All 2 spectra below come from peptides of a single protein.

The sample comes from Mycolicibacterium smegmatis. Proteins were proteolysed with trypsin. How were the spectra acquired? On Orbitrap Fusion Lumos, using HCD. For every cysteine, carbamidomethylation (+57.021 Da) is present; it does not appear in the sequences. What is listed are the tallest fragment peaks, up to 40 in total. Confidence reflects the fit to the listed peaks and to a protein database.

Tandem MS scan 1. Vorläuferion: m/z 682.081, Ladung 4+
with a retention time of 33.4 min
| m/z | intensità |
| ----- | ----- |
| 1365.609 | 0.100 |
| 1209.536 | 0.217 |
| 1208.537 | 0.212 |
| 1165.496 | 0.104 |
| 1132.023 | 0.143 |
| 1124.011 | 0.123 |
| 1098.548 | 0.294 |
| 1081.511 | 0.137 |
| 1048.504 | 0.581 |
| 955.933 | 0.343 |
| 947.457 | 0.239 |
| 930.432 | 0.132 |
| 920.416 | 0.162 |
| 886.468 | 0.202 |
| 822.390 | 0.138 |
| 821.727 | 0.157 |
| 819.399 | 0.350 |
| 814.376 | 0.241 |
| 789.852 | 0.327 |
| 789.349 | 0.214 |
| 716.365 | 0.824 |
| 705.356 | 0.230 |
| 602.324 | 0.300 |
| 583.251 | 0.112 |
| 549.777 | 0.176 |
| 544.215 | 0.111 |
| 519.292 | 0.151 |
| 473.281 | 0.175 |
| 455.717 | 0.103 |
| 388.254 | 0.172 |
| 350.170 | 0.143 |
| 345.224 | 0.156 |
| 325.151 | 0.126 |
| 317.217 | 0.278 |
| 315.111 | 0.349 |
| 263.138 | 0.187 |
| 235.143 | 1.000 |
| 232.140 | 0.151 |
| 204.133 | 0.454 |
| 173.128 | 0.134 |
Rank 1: YVSITGAGHFAHEEQPDAVNEQLGR (0.99)
Explained peaks:
235.143: a2+
716.365: y6+
955.933: b18++
602.324: y5+
1098.548: y10+
814.376: b15++
886.468: y8+
263.138: b2+
549.777: y10++
473.281: y4+
920.416: b17++
821.727: y23+++
345.224: y3+
232.140: y2+
350.170: b3+
1132.023: y21++

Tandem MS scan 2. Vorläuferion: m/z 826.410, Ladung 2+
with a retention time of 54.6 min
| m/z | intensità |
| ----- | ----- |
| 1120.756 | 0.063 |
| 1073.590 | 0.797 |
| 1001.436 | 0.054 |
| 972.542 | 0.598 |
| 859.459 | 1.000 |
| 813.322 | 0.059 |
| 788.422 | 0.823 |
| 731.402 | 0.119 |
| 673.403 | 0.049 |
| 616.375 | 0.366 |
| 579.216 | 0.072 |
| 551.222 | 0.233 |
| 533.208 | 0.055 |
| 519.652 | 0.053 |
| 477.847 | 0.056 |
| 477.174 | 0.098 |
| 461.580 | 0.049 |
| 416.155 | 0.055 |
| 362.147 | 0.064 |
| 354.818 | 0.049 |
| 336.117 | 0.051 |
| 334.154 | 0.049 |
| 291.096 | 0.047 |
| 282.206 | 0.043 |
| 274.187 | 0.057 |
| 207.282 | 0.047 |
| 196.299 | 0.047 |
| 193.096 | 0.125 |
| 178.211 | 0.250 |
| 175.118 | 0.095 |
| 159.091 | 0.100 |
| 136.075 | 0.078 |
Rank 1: GYDGWTLAGDTAGLVR (0.99)
Explained peaks:
859.459: y9+
788.422: y8+
1073.590: y11+
972.542: y10+
616.375: y6+
551.222: a5+
193.096: a2+
731.402: y7+
159.091: immonium W
175.118: y1+
136.075: immonium Y
579.216: b5+
274.187: y2+
336.117: b3+

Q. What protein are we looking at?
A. Epoxide hydrolase EphE (ephE, I7FMD4).

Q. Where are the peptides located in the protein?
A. GYDGWTLAGDTAGLVR (90-105), YVSITGAGHFAHEEQPDAVNEQLGR (285-309).

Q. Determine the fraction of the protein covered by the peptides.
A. The peptides include 41 of the 316 residues of the protein (13%).